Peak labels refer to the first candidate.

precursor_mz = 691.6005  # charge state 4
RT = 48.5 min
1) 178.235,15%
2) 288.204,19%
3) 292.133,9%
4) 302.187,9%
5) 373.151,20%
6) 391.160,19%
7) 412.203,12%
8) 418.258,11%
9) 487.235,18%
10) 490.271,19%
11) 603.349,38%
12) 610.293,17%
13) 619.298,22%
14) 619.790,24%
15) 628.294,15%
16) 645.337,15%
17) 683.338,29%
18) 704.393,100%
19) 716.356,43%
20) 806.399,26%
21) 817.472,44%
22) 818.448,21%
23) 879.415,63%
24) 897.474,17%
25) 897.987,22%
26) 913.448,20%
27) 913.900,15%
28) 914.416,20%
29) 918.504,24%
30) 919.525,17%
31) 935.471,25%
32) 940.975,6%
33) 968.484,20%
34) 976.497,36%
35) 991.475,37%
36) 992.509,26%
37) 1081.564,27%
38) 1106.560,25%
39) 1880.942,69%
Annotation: y4 418.258; y14 2+ 818.448; y16 2+ +GT 897.474; y17 +S 1880.942; y17 2+ 940.975; y18 2+ +A 976.497
Peptide matches:
- GGGKPESAQASGTNYEKVDEIVQLASK | 60%
Precursor neutral mass: 2762.373 Da

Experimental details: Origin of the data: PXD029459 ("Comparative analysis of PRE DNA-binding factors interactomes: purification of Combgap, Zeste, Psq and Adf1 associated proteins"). The sample analysed here came from Drosophila melanogaster. Affinity purification coupled to mass spectrometry was used to identify proteins associated with four Polycomb Response Element DNA-binding factors (Combgap, Psq, Zeste and Adf1) in Drosophila. Nuclear extracts from S2 cells were immunoprecipitated with polyclonal antibodies against each factor or with non-immune rabbit IgG as a control, each in triplicate. The sample: strain: S2 cells; material: nuclear extract; extract: immunoprecipitation eluate. Cleaved with trypsin. The instrument in this experiment was Orbitrap Fusion Lumos.